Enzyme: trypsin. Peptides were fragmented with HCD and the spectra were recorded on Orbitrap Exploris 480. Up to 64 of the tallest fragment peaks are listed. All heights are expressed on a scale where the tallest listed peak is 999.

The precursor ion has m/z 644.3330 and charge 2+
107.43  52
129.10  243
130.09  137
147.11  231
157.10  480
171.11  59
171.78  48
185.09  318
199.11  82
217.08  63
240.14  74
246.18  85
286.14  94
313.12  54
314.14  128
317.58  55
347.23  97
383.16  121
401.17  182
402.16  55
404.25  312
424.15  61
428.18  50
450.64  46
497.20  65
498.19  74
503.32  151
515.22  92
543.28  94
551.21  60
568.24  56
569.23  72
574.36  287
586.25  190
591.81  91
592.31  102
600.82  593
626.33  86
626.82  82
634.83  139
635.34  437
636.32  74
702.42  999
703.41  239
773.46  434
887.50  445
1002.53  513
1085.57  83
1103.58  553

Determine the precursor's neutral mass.
The expression (m/z − 1.00728) × 2 evaluates to 1286.651 Da.

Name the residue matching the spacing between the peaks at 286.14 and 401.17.
With a residue mass of 115.03, aspartate (D) matches the gap of 115.03.

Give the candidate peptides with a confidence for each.
1. SPTDNAGAAVGTVK, probability 99%

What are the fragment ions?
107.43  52 n/a
129.10  243 y1-H2O
130.09  137 y1-NH3
147.11  231 y1
157.10  480 a2
171.11  59 int. AV
171.78  48 n/a
185.09  318 b2
199.11  82 int. PT
217.08  63 int. TD
240.14  74 n/a
246.18  85 y2
286.14  94 b3
313.12  54 n/a
314.14  128 int. PTD
317.58  55 n/a
347.23  97 y3
383.16  121 b4-H2O
401.17  182 b4
402.16  55 int. TDNA
404.25  312 y4
424.15  61 n/a
428.18  50 int. PTDN
450.64  46 n/a
497.20  65 b5-H2O
498.19  74 b5-NH3
503.32  151 y5
515.22  92 b5
543.28  94 y12-H2O++
551.21  60 n/a
568.24  56 b6-H2O
569.23  72 b6-NH3
574.36  287 y6
586.25  190 b6
591.81  91 y13-H2O++
592.31  102 y13-NH3++
600.82  593 y13++
626.33  86 n/a
626.82  82 n/a
634.83  139 n/a
635.34  437 p-H2O++
636.32  74 n/a
702.42  999 y8
703.41  239 n/a
773.46  434 y9
887.50  445 y10
1002.53  513 y11
1085.57  83 y12-H2O
1103.58  553 y12